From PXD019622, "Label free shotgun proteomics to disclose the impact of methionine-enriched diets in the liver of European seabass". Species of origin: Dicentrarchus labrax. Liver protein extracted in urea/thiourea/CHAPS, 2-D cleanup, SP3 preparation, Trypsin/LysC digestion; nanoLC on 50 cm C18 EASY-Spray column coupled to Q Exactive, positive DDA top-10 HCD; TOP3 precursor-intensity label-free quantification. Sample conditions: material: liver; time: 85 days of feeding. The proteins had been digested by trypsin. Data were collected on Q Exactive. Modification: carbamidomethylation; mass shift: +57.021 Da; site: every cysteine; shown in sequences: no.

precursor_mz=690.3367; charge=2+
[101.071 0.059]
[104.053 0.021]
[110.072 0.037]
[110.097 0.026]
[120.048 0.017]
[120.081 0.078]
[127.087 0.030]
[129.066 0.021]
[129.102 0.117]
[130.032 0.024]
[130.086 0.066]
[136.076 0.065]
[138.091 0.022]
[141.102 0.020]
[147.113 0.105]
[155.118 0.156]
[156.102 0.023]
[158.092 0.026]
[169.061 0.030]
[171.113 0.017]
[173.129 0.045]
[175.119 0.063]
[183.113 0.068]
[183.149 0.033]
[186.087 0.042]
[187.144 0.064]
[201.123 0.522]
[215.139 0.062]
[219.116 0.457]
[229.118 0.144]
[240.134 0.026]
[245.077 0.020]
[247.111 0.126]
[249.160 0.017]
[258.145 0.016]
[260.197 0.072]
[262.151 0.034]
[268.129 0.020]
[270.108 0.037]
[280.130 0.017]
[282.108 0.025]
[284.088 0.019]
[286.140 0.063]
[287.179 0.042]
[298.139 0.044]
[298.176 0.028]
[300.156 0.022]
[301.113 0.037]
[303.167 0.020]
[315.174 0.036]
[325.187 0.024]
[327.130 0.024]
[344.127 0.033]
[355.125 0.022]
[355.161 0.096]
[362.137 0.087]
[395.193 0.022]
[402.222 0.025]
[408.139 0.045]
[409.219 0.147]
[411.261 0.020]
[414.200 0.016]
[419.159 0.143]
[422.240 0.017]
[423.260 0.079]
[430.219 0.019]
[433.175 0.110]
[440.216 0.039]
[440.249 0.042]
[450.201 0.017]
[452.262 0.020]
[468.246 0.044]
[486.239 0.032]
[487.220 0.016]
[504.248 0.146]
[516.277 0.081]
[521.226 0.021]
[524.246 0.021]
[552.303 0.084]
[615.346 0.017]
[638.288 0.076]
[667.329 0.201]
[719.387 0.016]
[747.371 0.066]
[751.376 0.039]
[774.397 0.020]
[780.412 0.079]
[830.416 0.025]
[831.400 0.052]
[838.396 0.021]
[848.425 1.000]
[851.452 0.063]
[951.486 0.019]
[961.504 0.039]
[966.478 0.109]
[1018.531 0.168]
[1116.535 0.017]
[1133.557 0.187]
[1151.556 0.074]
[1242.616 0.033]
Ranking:
1. M(ox)VDGLPINDFSR | 99%
Modified residues: oxidation on M1; Molecular formula: C59H94N16O20S; Precursor mass error: +2.7 ppm; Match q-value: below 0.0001; Taxon: Dicentrarchus labrax; Stretches of unproven order: M1-V2
Interpreted peaks:
y1 +R: 175.119
y2 +S: 262.151
y3 +F: 409.219
y4 +D: 524.246
y5 +N: 638.288
y6 +I: 751.376
y7 +P: 848.425
y8 +L: 961.504
y9 +G: 1018.531
y10 +D: 1133.557
b2 +M(ox)V: 247.111
b3 +D: 362.137
b4 +G: 419.159
y1-NH3: 158.092
y7-H2O: 830.416
y7-NH3: 831.400
y10-NH3: 1116.535
b2-CH4SO: 183.113
b3-CH4SO: 298.139
b3-H2O: 344.127
b4-CH4SO: 355.161
b5-CH4SO: 468.246
a1: 120.048
a2: 219.116
internal GL: 171.113
internal DGL: 286.140
internal PIN: 325.187
internal PIND: 440.216
M immonium: 104.053
F immonium: 120.081